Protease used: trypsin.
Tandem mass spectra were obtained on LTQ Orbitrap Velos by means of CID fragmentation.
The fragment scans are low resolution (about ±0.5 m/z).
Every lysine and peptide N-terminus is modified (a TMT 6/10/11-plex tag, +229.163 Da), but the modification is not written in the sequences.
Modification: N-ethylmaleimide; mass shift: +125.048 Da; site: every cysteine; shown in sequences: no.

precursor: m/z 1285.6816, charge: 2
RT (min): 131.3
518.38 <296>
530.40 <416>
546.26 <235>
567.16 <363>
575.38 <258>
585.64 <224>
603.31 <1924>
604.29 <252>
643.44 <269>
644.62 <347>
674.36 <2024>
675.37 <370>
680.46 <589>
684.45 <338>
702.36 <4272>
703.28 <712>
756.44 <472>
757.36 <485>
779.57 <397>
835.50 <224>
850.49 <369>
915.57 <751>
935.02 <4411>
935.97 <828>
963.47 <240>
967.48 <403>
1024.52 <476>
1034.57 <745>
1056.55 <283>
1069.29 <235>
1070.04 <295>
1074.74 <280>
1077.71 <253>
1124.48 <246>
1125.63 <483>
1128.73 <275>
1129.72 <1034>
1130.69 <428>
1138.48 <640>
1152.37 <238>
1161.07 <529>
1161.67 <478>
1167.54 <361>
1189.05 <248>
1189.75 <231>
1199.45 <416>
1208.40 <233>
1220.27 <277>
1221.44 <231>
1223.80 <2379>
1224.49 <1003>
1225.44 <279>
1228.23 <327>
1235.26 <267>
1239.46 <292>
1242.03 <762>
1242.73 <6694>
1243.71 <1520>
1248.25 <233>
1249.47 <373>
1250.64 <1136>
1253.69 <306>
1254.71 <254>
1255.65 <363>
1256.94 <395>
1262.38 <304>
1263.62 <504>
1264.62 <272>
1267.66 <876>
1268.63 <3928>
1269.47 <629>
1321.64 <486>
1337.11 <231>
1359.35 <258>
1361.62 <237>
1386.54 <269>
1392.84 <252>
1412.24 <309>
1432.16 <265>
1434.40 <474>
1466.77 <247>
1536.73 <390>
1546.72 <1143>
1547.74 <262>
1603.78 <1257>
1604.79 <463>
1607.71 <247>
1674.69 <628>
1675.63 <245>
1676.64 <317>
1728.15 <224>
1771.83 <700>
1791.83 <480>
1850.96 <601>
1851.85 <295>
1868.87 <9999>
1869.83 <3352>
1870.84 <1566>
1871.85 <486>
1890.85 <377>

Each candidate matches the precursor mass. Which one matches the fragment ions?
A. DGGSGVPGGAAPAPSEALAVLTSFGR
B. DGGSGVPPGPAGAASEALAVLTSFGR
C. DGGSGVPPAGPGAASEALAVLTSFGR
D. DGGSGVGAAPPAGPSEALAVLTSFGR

Option: C; peptide: DGGSGVPPAGPGAASEALAVLTSFGR.

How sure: confident, 99%
Fragment matches: a4 518.38 | b4 546.26 | y5 567.16 | a5 575.38 | b5 603.31 | b5+i 604.29 | a6 674.36 | y6 680.46 | b6-H2O 684.45 | b6 702.36 | b6+i 703.28 | y7 779.57 | y8 850.49 | y20²⁺ 935.02 | y9 963.47 | b9 967.48 | b10 1024.52 | y10 1034.57 | b13 1249.47 | y12 1250.64 | y13 1321.64 | y14 1392.84 | b16 1536.73 | y16 1546.72 | y16+i 1547.74 | y17 1603.78 | y17+i 1604.79 | b17 1607.71 | y18 1674.69 | y18+i 1675.63 | y19 1771.83 | b19 1791.83 | y20-H2O 1850.96 | y20 1868.87 | y20+i 1869.83 | b20 1890.85